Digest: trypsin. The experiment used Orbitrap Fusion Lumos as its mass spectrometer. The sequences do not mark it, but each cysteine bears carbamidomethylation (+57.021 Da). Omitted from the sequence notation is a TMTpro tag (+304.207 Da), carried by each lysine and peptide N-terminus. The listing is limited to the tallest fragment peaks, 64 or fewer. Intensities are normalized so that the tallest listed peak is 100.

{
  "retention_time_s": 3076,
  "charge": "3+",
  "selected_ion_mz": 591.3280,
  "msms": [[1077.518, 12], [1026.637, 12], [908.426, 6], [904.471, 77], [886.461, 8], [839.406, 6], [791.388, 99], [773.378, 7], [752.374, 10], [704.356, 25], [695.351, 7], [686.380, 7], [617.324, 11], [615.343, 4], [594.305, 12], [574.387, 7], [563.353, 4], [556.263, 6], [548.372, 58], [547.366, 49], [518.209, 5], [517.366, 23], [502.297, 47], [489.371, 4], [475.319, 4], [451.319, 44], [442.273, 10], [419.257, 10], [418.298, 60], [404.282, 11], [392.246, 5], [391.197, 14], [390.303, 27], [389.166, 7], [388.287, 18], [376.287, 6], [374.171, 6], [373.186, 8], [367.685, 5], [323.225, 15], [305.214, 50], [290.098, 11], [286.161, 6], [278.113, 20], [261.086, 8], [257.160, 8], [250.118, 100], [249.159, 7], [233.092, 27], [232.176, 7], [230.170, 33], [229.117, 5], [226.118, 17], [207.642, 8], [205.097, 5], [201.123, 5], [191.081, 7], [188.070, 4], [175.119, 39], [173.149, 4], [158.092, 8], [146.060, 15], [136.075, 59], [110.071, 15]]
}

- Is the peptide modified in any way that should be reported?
  No, none to report.

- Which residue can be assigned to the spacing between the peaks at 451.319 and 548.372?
  Between the peaks lies a gap of 97.053, matching proline (P), for which the residue mass is 97.053.

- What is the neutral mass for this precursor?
  Result 1770.962 Da; calc: (m/z − 1.00728) × 3.

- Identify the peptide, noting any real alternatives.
  * SSDTGSSNALPK (confidence 0.99)

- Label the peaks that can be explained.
  451.319 -> y1 | 548.372 -> y2 | 392.246 -> b1 | 594.305 -> b3 | 695.351 -> b4 | 752.374 -> b5 | 839.406 -> b6 | 908.426 -> b7-18 | 305.214 -> whole tag